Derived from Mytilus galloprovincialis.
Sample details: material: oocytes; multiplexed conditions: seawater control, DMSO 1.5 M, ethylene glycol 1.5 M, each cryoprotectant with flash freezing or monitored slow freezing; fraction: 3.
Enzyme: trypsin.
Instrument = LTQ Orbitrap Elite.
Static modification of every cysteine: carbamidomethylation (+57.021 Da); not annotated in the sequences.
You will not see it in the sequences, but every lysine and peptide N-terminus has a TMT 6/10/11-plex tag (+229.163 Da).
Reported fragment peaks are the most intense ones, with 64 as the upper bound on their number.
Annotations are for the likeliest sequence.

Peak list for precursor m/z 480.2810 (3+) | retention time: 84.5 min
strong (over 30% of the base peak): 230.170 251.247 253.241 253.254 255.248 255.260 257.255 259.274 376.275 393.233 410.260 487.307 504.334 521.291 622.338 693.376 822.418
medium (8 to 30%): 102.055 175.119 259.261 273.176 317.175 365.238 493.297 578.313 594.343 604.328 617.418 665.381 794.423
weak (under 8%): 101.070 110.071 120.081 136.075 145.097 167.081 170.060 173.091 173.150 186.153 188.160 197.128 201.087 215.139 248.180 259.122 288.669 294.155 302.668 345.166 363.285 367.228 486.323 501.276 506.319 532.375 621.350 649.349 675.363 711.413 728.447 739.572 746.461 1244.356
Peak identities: 101.070 [imm. Q]; 102.055 [imm. E]; 136.075 [imm. Y]; 145.097 [int(TA-CO)]; 173.091 [int(TA)]; 201.087 [int(AE)]; 230.170 [cleaved tag]; 365.238 [a1]; 376.275 [y1]; 393.233 [b1]; 486.323 [y2-H2O]; 487.307 [y2-NH3]; 493.297 [a2]; 504.334 [y2]; 521.291 [b2]; 594.343 [a3]; 604.328 [b3-H2O]; 617.418 [y3]; 622.338 [b3]; 665.381 [a4]; 675.363 [b4-H2O]; 693.376 [b4]; 728.447 [y4-H2O]; 746.461 [y4]; 794.423 [a5]; 822.418 [b5]
Best hit: YQTAELQK
Probability: 99%
Calculated mass: 1437.8233 Da; Precursor mass error: -1.5 ppm; Bonds covered: 7 of 7; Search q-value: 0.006; Protein match: VWFD domain-containing protein (MGAL_10B075027, A0A8B6DL53); Residues: 486-493; Residues the ladder does not order: none